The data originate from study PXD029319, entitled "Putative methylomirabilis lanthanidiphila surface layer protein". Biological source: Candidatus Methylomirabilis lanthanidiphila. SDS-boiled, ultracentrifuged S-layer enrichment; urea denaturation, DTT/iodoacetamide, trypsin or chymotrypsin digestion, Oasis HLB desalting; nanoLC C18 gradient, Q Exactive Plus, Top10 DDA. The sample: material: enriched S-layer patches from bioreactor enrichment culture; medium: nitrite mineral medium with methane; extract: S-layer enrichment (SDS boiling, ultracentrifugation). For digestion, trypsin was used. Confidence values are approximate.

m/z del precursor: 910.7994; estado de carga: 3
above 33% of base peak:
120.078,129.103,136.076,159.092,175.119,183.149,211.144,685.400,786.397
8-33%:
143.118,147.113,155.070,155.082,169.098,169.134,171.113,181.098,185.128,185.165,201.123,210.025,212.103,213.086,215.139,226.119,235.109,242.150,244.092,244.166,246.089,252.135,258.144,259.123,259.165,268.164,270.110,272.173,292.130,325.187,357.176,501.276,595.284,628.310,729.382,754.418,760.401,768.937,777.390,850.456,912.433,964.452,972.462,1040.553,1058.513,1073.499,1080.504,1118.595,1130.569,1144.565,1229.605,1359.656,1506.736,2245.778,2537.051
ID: NMITGAAQMDGAILVVAASEGPMPQTR as its M+1 isotope [0.60]
Explained peaks: {"175.119": "y1 +R", "501.276": "y4 +PQT", "729.382": "y6 +PM", "786.397": "y7 +G", "1073.499": "y10 +ASE", "246.089": "b2 +NM"}